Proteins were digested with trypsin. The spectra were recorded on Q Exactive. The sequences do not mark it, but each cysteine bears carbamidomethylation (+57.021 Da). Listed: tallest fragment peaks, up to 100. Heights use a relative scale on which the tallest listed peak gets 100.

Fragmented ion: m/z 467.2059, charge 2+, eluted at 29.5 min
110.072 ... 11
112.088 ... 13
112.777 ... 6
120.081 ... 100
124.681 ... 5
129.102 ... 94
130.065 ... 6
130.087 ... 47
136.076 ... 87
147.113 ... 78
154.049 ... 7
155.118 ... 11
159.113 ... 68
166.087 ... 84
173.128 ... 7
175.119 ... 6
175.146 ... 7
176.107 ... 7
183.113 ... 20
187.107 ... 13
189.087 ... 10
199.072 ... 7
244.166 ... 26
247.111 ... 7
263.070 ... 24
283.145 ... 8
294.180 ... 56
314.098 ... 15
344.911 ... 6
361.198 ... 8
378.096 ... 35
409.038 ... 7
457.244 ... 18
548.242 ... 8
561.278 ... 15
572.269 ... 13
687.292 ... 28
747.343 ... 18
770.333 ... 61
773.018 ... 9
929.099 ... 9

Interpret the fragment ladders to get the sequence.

Neutral precursor mass: 932.397 Da, from m/z 467.2059 at charge 2+.

From a start of water plus a proton (19.018), the y ions read from the C-terminal end:
y1 147.113: +128.095 = K
y2 294.180: +147.067 = F
y3 457.244: +163.064 = Y
y4 572.269: +115.025 = D
y5 687.292: +115.023 = D
Whole peptide (MH+) minus the last y ion: 246.11 = perhaps M(+15.99) + V (order unknown)

Putting the steps together: {246.11}DDYFK. This is not a full sequence.

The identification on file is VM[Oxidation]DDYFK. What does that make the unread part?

246.11 = VM[Oxidation] (calculated 246.104)
Calculated mass 932.395 Da; observed 932.397 Da.

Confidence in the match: 0.99
Interpreted peaks:
120.081 imm. F
129.102 y1-18
130.087 y1-17
136.076 imm. Y
147.113 y1
183.113 b2-64
247.111 b2
263.070 internal M[Oxidation]D
294.180 y2
378.096 internal M[Oxidation]DD
457.244 y3
572.269 y4
687.292 y5
770.333 y6-64